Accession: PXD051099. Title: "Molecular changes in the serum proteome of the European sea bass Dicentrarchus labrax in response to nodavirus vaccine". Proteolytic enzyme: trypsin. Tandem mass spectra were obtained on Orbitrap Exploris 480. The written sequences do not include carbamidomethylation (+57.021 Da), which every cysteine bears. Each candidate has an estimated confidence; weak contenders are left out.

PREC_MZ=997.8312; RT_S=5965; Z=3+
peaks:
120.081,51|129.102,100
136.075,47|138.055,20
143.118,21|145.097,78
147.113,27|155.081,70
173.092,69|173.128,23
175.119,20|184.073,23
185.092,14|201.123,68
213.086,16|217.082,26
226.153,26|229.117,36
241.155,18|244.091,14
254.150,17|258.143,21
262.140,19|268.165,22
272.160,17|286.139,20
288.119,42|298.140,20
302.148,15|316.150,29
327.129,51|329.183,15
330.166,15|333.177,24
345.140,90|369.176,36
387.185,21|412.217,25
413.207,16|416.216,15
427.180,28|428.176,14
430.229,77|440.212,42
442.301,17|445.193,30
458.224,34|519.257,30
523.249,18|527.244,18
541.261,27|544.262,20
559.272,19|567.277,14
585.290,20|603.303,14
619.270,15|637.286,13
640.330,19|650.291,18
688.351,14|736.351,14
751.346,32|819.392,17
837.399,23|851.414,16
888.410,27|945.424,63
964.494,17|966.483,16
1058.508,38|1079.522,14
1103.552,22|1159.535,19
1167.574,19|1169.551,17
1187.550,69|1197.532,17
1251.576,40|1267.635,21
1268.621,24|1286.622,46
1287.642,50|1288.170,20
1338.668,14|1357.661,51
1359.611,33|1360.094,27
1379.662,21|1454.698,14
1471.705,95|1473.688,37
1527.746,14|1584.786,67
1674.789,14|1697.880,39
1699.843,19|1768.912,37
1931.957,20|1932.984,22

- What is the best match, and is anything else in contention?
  {"TADGITVETTAYALLNAVELGHTMWADK": "very high, 99%"}

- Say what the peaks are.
  y1 = 147.113, y2 = 262.140, y3 = 333.177, y4 = 519.257, y5 = 650.291, y6 = 751.346, y7 = 888.410, y8 = 945.424, y9 = 1058.508, y10 = 1187.550, y11 = 1286.622, y12 = 1357.661, y13 = 1471.705, y13(2+) = 736.351, y14 = 1584.786, y15 = 1697.880, y16 = 1768.912, y17 = 1931.957, y17(2+) = 966.483, y21(2+) = 1167.574, y23(2+) = 1267.635, b2 = 173.092, b3 = 288.119, b4 = 345.140, b5 = 458.224, b6 = 559.272, y1-18 = 129.102, y3-17 = 316.150, y10-18 = 1169.551, y11-18 = 1268.621, b2-18 = 155.081, b4-18 = 327.129, b5-18 = 440.212, b6-18 = 541.261, b7-18 = 640.330, a2 = 145.097, a5 = 430.229, internal TV-28 = 173.128, internal TV = 201.123, internal VE = 229.117, internal ADG = 244.091, internal GIT-18 = 254.150, internal GIT = 272.160, internal DGI = 286.139, internal TVE = 330.166, internal DGIT = 387.185, imm(Y) = 136.075

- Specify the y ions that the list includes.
  y1, y2, y3, y4, y5, y6, y7, y8, y9, y10, y11, y12, y13, y14, y15, y16, y17, y21 and y23.